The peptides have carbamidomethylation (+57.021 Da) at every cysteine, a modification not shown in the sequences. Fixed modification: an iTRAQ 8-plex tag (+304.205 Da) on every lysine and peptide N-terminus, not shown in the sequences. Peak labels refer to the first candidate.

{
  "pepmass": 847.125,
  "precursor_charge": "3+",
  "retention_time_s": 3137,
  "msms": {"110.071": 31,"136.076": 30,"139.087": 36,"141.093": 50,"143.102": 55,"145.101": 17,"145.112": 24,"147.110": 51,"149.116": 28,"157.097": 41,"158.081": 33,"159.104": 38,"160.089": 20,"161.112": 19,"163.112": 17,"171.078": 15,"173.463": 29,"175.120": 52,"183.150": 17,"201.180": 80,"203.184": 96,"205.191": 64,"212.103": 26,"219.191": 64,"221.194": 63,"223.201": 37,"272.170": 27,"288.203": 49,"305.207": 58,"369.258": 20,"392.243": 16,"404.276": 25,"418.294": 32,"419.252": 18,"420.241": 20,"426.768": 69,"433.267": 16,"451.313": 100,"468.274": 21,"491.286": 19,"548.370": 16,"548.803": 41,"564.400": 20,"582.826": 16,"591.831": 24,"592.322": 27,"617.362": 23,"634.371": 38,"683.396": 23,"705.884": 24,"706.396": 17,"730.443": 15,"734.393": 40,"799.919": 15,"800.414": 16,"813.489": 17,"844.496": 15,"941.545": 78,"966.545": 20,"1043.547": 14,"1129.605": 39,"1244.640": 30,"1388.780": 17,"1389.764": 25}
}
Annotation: y8 (941.545), b2++ (426.768), y1 (175.120), y2 (288.203), b8++ (734.393), y10 (1129.605), y11 (1244.640), b5++ (591.831), b7++ (705.884), y5 (617.362), b1++ (369.258), b3++ (491.286), b9++ M+1 (800.414), b5-H2O++ (582.826), y6 (730.443), y7 (844.496), b9++ (799.919)
Candidate: KDENSIN(deam)GMPNITVEIR
Reliability: 0.50
Not ruled out: KDEN(deam)SINGMPNITVEIR [0.45]

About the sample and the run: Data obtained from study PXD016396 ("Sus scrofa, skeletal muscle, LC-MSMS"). The analysed material came from Sus scrofa domesticus. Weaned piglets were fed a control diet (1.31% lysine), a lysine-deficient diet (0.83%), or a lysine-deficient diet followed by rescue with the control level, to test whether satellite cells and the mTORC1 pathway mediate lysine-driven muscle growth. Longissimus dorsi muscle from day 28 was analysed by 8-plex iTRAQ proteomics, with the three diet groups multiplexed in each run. Sample conditions: run type: fraction series; strain: Duroc x Landrace x Large White crossbred; material: longissimus dorsi skeletal muscle; multiplexed diets: control (1.31% lysine), lysine deficiency (0.83% lysine), lysine rescue, pooled reference; fraction: 12. Digested with trypsin. Precursors were fragmented using HCD; instrument: Orbitrap Fusion.